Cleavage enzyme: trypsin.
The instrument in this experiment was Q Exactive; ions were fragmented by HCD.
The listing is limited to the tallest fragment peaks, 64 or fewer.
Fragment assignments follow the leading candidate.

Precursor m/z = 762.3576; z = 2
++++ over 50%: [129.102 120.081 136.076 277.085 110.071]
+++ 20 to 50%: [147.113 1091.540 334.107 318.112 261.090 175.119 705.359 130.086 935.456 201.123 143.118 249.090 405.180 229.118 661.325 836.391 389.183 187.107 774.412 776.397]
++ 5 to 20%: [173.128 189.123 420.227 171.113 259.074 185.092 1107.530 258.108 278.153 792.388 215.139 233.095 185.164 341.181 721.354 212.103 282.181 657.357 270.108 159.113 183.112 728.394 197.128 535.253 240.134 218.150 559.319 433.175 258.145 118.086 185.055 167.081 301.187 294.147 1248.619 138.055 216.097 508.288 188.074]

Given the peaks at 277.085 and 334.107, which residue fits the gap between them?
The interval measures 57.022 and matches glycine (G), residue mass 57.021.

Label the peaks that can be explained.
y1-H2O 129.102; y1-NH3 130.086; y1 147.113; a2 249.090; int DAA 258.108; b2-H2O 259.074; b3-CH4SO 270.108; b2 277.085; y2 278.153; b3 334.107; a4 405.180; y4 420.227; b4 433.175; y5 535.253; y7 705.359; y8 776.397; y11 1091.540

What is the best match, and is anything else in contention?
M[+15.9949]EGVSDIAGIDAAMK 99%

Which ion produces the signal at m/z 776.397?
m/z 776.397 represents y8, namely the last 8 residues (AGIDAAMK), charge 1+.